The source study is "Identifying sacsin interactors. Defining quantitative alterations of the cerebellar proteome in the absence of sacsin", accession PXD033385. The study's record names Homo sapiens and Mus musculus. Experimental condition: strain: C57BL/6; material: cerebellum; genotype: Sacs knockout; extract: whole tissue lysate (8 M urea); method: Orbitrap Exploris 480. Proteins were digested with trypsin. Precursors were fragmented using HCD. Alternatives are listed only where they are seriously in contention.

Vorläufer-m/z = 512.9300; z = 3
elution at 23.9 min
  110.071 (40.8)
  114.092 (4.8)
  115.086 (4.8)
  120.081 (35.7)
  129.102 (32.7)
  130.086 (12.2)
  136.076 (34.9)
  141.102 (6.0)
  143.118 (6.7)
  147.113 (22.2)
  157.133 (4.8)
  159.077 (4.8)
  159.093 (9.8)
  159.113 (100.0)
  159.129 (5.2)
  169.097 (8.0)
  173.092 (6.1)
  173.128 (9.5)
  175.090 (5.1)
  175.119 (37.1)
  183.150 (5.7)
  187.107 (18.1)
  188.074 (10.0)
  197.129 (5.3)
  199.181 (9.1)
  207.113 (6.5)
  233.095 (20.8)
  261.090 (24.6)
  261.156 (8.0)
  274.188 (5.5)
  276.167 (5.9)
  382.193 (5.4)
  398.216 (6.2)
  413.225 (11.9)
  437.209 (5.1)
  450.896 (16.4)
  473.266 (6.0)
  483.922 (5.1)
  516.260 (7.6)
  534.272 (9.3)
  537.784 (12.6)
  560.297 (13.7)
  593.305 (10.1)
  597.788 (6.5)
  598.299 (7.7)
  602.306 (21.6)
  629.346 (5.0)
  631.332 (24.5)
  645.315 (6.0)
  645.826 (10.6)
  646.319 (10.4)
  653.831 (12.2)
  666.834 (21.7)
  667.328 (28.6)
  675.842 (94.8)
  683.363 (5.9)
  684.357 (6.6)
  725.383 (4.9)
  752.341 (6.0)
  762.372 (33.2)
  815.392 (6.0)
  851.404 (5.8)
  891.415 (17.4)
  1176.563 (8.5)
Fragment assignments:
imm F: 120.081
a2: 159.113
b2-H2O: 169.097
y1: 175.119
b2: 187.107
y10^3: 450.896
y7^2: 473.266
y11^3: 483.922
y8^2: 537.784
y9-H2O^2: 593.305
y9^2: 602.306
y10-H2O^2: 666.834
y10-NH3^2: 667.328
y10^2: 675.842
y11^2: 725.383
Proposed peptides:
1) SVFEEEVRETRR - almost certain, 99%
Formula: C64H105N21O23
Calculated monoisotopic mass: 1535.7692 Da
Error: -0.7 ppm
Intensity explained: 44%
Cleavages seen: 6 of 11
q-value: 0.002
Residues whose order the peaks leave open: E6-R11